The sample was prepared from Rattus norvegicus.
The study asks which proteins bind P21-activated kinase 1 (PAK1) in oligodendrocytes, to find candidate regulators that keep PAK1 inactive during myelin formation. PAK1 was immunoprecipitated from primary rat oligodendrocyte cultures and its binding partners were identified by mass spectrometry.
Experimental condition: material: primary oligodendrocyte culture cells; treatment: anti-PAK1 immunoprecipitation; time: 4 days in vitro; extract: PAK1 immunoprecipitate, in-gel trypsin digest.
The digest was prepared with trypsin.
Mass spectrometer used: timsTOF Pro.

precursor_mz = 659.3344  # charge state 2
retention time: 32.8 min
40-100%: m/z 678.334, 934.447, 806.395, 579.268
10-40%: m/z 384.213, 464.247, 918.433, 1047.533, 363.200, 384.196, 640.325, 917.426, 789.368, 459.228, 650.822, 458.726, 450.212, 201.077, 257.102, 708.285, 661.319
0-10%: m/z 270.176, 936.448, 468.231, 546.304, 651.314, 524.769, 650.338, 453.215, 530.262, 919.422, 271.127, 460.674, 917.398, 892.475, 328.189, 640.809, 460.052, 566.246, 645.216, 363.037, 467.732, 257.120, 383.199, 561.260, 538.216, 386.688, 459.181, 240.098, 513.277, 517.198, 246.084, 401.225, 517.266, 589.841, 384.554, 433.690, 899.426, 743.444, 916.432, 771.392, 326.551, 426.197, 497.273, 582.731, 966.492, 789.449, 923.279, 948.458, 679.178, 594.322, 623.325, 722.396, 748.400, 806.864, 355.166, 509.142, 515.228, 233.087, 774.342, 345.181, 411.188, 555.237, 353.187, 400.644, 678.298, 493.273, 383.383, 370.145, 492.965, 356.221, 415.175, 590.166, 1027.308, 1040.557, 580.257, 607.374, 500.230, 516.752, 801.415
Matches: unassigned
Neutral mass: 1316.654 Da